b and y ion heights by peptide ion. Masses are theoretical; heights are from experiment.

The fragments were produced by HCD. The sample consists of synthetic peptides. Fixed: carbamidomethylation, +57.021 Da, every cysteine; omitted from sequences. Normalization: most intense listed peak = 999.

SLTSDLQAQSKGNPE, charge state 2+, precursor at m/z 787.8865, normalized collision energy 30
x=245.11 y=999 (y2); x=201.12 y=180 (b2); x=830.40 y=160 (y8);
x=1330.66 y=160 (b13); x=631.30 y=130 (y6); x=148.06 y=80 (y1);
x=302.17 y=80 (b3); x=759.36 y=80 (y7); x=504.23 y=60 (b5);
x=544.27 y=60 (y5); x=958.46 y=60 (y9); x=617.31 y=50 (b6);
x=714.36 y=50 (b14++); x=1071.54 y=50 (y10); x=416.18 y=30 (y4);
x=816.41 y=30 (b8); x=389.20 y=20 (b4); x=1186.57 y=20 (y11);
x=1216.62 y=20 (b12)

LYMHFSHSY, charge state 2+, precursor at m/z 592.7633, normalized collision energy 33
x=182.08 y=999 (y1); x=277.15 y=569 (b2); x=269.11 y=549 (y2);
x=640.27 y=519 (y5); x=777.33 y=460 (y6); x=908.37 y=400 (y7);
x=389.17 y=380 (y6++); x=493.20 y=330 (y4); x=406.17 y=270 (y3);
x=454.69 y=250 (y7++); x=536.22 y=220 (y8++); x=458.71 y=200 (b7++);
x=779.35 y=110 (b6); x=502.23 y=100 (b8++); x=545.25 y=90 (b4);
x=692.32 y=80 (b5); x=1071.44 y=80 (y8); x=247.11 y=40 (y4++);
x=916.41 y=40 (b7)

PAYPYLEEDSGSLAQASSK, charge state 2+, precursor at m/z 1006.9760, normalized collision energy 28
x=841.40 y=999 (y16++); x=922.93 y=679 (y17++); x=332.16 y=599 (b3);
x=169.10 y=480 (b2); x=1308.59 y=360 (y13); x=1681.79 y=320 (y16);
x=1179.55 y=280 (y12); x=705.36 y=200 (b6); x=935.48 y=200 (y10);
x=321.18 y=160 (y3); x=392.21 y=160 (y4); x=591.31 y=160 (y6);
x=1050.51 y=160 (y11); x=1309.56 y=160 (b12); x=592.28 y=120 (b5);
x=834.40 y=120 (b7); x=848.45 y=120 (y9); x=1421.68 y=120 (y14);
x=429.21 y=80 (b4); x=520.27 y=80 (y5); x=963.45 y=80 (b8);
x=1078.47 y=40 (b9)

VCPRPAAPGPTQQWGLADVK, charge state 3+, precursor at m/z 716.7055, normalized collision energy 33
x=752.39 y=999 (b7); x=906.46 y=659 (b9); x=602.35 y=470 (y6);
x=246.18 y=460 (y2); x=788.43 y=430 (y7); x=945.01 y=420 (y18++);
x=260.11 y=340 (b2); x=147.11 y=230 (y1); x=432.25 y=180 (y4);
x=698.86 y=150 (y13++); x=361.21 y=130 (y3); x=681.35 y=130 (b6);
x=916.49 y=130 (y8); x=621.83 y=100 (y11++); x=1044.55 y=90 (y9);
x=1145.59 y=90 (y10); x=513.26 y=80 (b4); x=545.33 y=80 (y5);
x=1104.56 y=60 (b11); x=680.84 y=50 (b13++); x=1232.62 y=50 (b12);
x=650.34 y=40 (y12++); x=1242.65 y=40 (y11); x=1299.67 y=40 (y12);
x=610.31 y=30 (b5); x=951.97 y=30 (b18++); x=376.70 y=20 (b7++);
x=453.73 y=20 (b9++); x=773.88 y=20 (b14++); x=1360.68 y=20 (b13);
x=1396.72 y=20 (y13); x=734.38 y=10 (y14++)

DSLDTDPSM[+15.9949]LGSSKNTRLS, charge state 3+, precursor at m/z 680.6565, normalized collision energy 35
x=697.36 y=999 (y13++); x=203.07 y=360 (b2); x=949.51 y=270 (y9);
x=862.91 y=130 (y16++); x=590.33 y=110 (y5); x=648.83 y=110 (y12++);
x=1062.59 y=110 (y10); x=754.87 y=100 (y14++); x=316.15 y=80 (b3);
x=431.18 y=80 (b4); x=605.32 y=80 (y11++); x=892.48 y=80 (y8);
x=476.28 y=60 (y4); x=531.80 y=50 (y10++); x=718.42 y=50 (y6);
x=475.26 y=40 (y9++); x=106.05 y=30 (y1); x=375.24 y=30 (y3);
x=532.22 y=30 (b5); x=446.75 y=20 (y8++); x=919.45 y=20 (y17++);
x=1209.63 y=10 (y11)

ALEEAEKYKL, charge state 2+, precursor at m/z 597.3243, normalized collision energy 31
x=1009.52 y=999 (y8); x=185.13 y=899 (b2); x=880.48 y=579 (y7);
x=751.43 y=410 (y6); x=505.26 y=270 (y8++); x=551.36 y=260 (y4);
x=561.81 y=240 (y9++); x=260.20 y=230 (y2); x=680.40 y=230 (y5);
x=314.17 y=200 (b3); x=423.26 y=180 (y3); x=934.45 y=180 (b8);
x=132.10 y=90 (y1); x=443.21 y=90 (b4); x=376.22 y=50 (y6++);
x=440.74 y=50 (y7++); x=514.25 y=50 (b5); x=643.29 y=50 (b6);
x=531.78 y=40 (b9++); x=771.39 y=40 (b7)

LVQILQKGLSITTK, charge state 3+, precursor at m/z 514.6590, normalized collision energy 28
x=665.41 y=999 (y12++); x=714.94 y=310 (y13++); x=601.38 y=260 (y11++);
x=213.16 y=200 (b2); x=544.84 y=170 (y10++); x=719.43 y=120 (y7);
x=341.22 y=90 (b3); x=549.32 y=70 (y5); x=847.52 y=60 (y8);
x=349.21 y=40 (y3); x=424.27 y=40 (y8++); x=488.30 y=40 (y9++);
x=975.58 y=40 (y9); x=1088.67 y=40 (y10); x=147.11 y=30 (y1);
x=248.16 y=20 (y2); x=454.30 y=20 (b4); x=462.29 y=20 (y4);
x=662.41 y=20 (y6); x=880.56 y=20 (b8); x=567.39 y=10 (b5)

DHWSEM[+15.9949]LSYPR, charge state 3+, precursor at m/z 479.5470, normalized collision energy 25
x=522.27 y=999 (y4); x=635.35 y=470 (y5); x=435.24 y=450 (y3);
x=802.28 y=440 (b6); x=655.25 y=350 (b5); x=272.17 y=250 (y2);
x=401.64 y=240 (b6++); x=253.09 y=180 (b2); x=439.17 y=120 (b3);
x=526.20 y=110 (b4); x=501.70 y=100 (b8++); x=391.70 y=70 (y6++);
x=915.37 y=60 (b7); x=175.12 y=50 (y1); x=318.18 y=20 (y5++);
x=328.13 y=20 (b5++); x=218.12 y=10 (y3++)